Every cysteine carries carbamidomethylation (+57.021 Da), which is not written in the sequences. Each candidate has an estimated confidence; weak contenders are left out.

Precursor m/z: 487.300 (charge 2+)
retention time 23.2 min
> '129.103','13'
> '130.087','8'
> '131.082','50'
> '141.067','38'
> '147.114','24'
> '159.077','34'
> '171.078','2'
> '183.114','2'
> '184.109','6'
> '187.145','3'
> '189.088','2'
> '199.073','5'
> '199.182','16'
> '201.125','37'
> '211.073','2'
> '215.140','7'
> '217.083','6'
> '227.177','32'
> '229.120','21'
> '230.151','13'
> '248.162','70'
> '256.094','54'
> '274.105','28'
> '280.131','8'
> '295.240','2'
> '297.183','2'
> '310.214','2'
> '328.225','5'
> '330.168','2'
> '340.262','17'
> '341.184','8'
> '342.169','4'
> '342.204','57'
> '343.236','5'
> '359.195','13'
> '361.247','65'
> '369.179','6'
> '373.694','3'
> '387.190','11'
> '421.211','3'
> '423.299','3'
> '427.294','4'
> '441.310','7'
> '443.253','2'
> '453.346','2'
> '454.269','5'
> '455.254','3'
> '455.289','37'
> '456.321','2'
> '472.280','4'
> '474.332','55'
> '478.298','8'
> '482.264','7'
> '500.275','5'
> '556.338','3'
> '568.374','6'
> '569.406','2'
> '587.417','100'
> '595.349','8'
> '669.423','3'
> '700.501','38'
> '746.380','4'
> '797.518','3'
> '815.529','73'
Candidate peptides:
1) GTDILIITK, 99%
PTMs: none
Chemical formula: C44H80N10O14
Calculated monoisotopic mass: 972.5855 Da
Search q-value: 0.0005
From protein: Putative ribokinase RbsK (rbsK, Q1PYW4)
Protein positions: 213-221
Annotated peaks: 129.103 is y1-H2O, 130.087 is y1-NH3, 131.082 is a2, 141.067 is b2-H2O, 147.114 is y1, 159.077 is b2, 187.145 is internal IT-CO, 189.088 is internal TD-CO, 199.073 is internal TD-H2O, 199.182 is internal IL-CO, 201.125 is internal DI-CO, 215.140 is internal IT, 217.083 is internal TD, 227.177 is internal IL, 229.120 is internal DI, 230.151 is y2-H2O, 248.162 is y2, 256.094 is b3-H2O, 274.105 is b3, 310.214 is internal IIT-H2O, 328.225 is internal IIT, 330.168 is internal TDI, 340.262 is internal ILI, 342.204 is internal DIL, 343.236 is y3-H2O, 359.195 is a4, 361.247 is y3, 369.179 is b4-H2O, 387.190 is b4, 441.310 is internal LIIT, 443.253 is internal TDIL, 453.346 is internal ILII, 455.289 is internal DILI, 456.321 is y4-H2O, 472.280 is a5, 474.332 is y4, 478.298 is parent-H2O++, 482.264 is b5-H2O, 500.275 is b5, 569.406 is y5-H2O, 587.417 is y5, 595.349 is b6-H2O, 700.501 is y6, 797.518 is y7-H2O, 815.529 is y7

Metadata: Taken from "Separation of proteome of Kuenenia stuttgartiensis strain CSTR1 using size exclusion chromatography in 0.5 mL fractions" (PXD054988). The sample was obtained from Candidatus Kuenenia stuttgartensis. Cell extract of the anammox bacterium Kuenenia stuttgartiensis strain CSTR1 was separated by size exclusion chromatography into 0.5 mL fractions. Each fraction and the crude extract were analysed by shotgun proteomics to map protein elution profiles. The sample: run type: fraction series; strain: CSTR1; material: cell extract; extract: size exclusion fraction F17 (0.5 mL); fraction: F17. Proteins were subjected to digestion with trypsin. Acquisition details: instrument Orbitrap Fusion, fragmentation HCD.